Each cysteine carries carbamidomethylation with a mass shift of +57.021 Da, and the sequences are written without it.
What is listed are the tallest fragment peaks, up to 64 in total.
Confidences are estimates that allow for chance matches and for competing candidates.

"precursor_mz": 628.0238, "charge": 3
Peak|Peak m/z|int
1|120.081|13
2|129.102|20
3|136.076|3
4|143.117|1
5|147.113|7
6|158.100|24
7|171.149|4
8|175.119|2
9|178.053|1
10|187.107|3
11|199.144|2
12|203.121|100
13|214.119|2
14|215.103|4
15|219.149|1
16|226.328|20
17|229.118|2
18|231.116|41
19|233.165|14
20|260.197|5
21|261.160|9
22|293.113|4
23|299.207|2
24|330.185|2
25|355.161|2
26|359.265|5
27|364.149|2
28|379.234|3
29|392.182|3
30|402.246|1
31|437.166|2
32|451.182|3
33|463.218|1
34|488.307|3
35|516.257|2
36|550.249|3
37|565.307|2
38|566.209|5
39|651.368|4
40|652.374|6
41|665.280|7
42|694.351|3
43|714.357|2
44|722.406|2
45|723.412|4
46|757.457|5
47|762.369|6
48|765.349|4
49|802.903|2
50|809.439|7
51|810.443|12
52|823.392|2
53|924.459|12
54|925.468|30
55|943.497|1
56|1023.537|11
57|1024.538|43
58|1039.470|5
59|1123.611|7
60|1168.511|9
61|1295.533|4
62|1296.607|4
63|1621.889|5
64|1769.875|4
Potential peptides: {"DRPFPTPVSKPPVFLGK": "90%"}
Mods: none; Elemental formula: C90H140N22O22; Explained intensity: 11%; Species: Rattus norvegicus; Observed mass: 1881.050 Da; Stretches of unproven order: D1-F4, P5-T6, P7-K10, P11-G16
Peak annotations:
m/z 147.113: y1+
m/z 757.457: y7+
m/z 379.234: y7++
m/z 516.257: b4+
m/z 714.357: b6+
m/z 129.102: y1-H2O+
m/z 187.107: y2-NH3+
m/z 299.207: y3-H2O+
m/z 120.081: imm F
Looks chimeric with: IFVGGIKEDTEEYNLR (3+, m/z 628.33): y1+ 175.119, b2+ 261.160, y3+ 402.246, y4+ 565.307, y5+ 694.351, y6+ 823.392, y8+ 1039.470, y9+ 1168.511, y10+ 1296.607, y15+ 1769.875

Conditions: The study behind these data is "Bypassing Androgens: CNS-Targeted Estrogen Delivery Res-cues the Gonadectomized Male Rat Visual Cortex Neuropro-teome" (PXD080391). This one is from Rattus norvegicus. Sample conditions: strain: Brown Norway; material: visual cortex; treatment: orchiectomy. Cleavage enzyme: trypsin. Acquired on Orbitrap Exploris 480.